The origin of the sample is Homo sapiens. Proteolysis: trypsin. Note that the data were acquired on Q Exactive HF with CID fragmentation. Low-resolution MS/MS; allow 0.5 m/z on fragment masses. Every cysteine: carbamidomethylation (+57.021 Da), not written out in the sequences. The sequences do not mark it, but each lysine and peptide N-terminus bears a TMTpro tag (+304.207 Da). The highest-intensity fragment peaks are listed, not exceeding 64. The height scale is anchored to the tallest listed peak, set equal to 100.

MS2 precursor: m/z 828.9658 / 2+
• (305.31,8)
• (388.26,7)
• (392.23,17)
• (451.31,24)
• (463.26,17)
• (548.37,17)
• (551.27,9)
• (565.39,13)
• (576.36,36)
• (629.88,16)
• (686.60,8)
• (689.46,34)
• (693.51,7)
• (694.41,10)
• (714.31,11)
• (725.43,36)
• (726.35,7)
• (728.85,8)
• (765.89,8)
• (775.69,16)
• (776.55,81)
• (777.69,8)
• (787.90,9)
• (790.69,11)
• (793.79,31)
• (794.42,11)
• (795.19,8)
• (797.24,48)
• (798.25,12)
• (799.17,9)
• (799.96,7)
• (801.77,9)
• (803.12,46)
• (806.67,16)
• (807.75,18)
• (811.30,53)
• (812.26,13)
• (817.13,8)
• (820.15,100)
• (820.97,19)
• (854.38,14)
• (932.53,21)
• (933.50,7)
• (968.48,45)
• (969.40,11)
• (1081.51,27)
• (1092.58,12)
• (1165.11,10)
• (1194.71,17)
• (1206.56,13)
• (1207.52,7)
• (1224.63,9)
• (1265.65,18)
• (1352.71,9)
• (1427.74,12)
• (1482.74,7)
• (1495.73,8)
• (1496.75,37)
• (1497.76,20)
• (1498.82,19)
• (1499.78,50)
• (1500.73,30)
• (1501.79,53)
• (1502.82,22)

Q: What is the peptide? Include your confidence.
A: SALLNECNK [99%]

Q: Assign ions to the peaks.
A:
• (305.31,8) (?)
• (388.26,7) (?)
• (392.23,17) (b1)
• (451.31,24) (y1)
• (463.26,17) (b2)
• (548.37,17) (a3 or y2-NH3)
• (551.27,9) (?)
• (565.39,13) (y2)
• (576.36,36) (b3)
• (629.88,16) (?)
• (686.60,8) (?)
• (689.46,34) (b4)
• (693.51,7) (?)
• (694.41,10) (?)
• (714.31,11) (?)
• (725.43,36) (y3)
• (726.35,7) (y3 13C)
• (728.85,8) (?)
• (765.89,8) (?)
• (775.69,16) (?)
• (776.55,81) (?)
• (777.69,8) (?)
• (787.90,9) (?)
• (790.69,11) (?)
• (793.79,31) (?)
• (794.42,11) (?)
• (795.19,8) (?)
• (797.24,48) (?)
• (798.25,12) (?)
• (799.17,9) (?)
• (799.96,7) (?)
• (801.77,9) (?)
• (803.12,46) (?)
• (806.67,16) (?)
• (807.75,18) (?)
• (811.30,53) (?)
• (812.26,13) (?)
• (817.13,8) (?)
• (820.15,100) (parent-H2O^2)
• (820.97,19) (?)
• (854.38,14) (y4)
• (932.53,21) (b6)
• (933.50,7) (b6 13C)
• (968.48,45) (y5)
• (969.40,11) (y5 13C)
• (1081.51,27) (y6)
• (1092.58,12) (b7)
• (1165.11,10) (?)
• (1194.71,17) (y7)
• (1206.56,13) (b8)
• (1207.52,7) (b8 13C)
• (1224.63,9) (?)
• (1265.65,18) (y8)
• (1352.71,9) (?)
• (1427.74,12) (?)
• (1482.74,7) (?)
• (1495.73,8) (?)
• (1496.75,37) (?)
• (1497.76,20) (?)
• (1498.82,19) (?)
• (1499.78,50) (?)
• (1500.73,30) (?)
• (1501.79,53) (?)
• (1502.82,22) (?)

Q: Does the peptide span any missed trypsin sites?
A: Zero missed sites.

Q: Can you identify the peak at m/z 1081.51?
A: m/z 1081.51 is y6: the last 6 residues (LNECNK), charge 1+.

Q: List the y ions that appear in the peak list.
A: y1, y2, y3, y4, y5, y6, y7 and y8.

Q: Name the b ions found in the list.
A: b1, b2, b3, b4, b6, b7 and b8.